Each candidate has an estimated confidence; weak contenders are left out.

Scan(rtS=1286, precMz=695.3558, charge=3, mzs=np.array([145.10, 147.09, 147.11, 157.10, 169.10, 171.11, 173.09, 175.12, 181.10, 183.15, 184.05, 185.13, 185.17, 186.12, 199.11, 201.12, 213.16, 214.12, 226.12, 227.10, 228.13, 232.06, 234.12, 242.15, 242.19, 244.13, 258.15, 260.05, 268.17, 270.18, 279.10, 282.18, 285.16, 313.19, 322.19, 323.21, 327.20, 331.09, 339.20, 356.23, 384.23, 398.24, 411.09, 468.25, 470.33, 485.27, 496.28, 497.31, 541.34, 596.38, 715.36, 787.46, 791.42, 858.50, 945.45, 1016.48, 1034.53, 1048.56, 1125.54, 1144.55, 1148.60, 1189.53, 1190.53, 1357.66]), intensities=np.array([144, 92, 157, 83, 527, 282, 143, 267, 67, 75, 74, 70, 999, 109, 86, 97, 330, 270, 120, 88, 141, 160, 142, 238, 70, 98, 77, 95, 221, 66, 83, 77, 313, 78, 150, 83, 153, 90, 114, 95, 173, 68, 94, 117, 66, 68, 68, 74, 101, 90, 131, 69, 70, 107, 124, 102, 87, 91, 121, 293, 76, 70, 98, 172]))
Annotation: {"175.12": "y1", "322.19": "y2", "226.12": "y3++", "1189.53": "y9", "173.09": "b2", "1125.54": "y9-CH4SO", "145.10": "a2", "242.15": "a3", "1190.53": "y9 M+1"}
Assignment: ATPAVLDKVYQGKDM(ox)EFR
P(correct): 90%
Modified residues: oxidation on M15 | Theoretical neutral mass: 2083.0408 Da | Precursor mass error: +2.3 ppm | Bonds covered: 5 of 17 | Species: Nitrospira moscoviensis | Neutral mass: 2083.046 Da

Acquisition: In terms of species, the sample is from Nitrospira moscoviensis. Conditions of this sample: strain: M-1; genome: NZ_CP011801.1; material: cells; medium: NOB mineral salts medium with nitrite; setting: membrane bioreactor, steady state; extract: membrane protein fraction (DDM solubilised). Protease: trypsin. Instrument = Q Exactive.